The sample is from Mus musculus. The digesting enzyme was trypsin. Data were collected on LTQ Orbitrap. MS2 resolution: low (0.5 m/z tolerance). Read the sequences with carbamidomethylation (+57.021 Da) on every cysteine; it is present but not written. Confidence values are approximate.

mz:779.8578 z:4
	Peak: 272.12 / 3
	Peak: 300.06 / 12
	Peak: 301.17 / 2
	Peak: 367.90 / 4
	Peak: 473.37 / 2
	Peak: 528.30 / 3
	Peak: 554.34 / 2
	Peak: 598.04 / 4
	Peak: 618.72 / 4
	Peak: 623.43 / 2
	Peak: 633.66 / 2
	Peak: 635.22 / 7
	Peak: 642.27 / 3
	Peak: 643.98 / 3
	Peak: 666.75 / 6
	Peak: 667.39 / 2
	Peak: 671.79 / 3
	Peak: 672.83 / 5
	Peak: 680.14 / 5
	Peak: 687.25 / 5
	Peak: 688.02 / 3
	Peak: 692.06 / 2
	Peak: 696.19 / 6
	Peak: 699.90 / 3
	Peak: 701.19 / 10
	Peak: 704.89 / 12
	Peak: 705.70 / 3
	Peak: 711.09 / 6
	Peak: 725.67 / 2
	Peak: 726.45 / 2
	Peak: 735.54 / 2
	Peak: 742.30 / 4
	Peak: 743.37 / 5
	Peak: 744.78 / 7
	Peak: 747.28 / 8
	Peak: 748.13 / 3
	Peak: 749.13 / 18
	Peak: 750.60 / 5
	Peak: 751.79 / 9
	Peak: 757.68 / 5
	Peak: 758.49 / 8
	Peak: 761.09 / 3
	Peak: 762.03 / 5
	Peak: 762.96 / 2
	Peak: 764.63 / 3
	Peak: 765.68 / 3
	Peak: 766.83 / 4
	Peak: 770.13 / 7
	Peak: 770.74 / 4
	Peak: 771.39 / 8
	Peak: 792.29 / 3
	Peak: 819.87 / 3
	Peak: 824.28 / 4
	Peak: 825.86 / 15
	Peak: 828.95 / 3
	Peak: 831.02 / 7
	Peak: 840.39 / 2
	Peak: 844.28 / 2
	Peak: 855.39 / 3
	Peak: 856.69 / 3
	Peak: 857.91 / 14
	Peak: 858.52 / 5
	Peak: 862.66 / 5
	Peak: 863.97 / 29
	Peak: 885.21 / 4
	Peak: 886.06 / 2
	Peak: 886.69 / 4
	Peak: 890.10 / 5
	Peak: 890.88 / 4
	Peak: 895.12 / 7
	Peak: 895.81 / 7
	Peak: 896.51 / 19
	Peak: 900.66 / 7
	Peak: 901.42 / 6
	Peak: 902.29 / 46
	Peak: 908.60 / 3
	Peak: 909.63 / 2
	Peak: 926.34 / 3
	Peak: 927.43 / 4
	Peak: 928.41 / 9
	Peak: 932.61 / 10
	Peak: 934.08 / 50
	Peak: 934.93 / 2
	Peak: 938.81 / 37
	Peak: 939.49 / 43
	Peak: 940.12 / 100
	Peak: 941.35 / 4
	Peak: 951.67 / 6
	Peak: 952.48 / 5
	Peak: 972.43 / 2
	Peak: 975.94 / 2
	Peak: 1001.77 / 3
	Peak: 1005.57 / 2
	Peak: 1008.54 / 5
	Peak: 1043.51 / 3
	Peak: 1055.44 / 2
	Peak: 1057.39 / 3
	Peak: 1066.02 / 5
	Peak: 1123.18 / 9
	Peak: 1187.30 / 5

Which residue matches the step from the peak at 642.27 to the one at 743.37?
The difference is 101.10, which corresponds to threonine (T), residue mass 101.05.

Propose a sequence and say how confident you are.
LWLDNTENDLNQGDDHGFSPLHWACR[Label:13C(6)]
ID confidence: confident, 99%
Not ruled out: none in contention

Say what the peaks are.
y(24)+++: 940.12
y(23)+++: 902.29
y(19)+++ or b(13)-NH3++: 749.13
y(21)+++: 825.86
y(22)-H2O+++: 857.91
b(2): 300.06
y(19)++: 1123.18
y(7)-NH3: 928.41
b(6): 743.37
b(4): 528.30
b(5): 642.27

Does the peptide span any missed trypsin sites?
The peptide contains none.

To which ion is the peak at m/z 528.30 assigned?
Ion: b(4). m/z: 528.30. Corresponds to the first 4 residues (LWLD), charge 1+.

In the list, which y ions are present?
y19, y21, y23 and y24.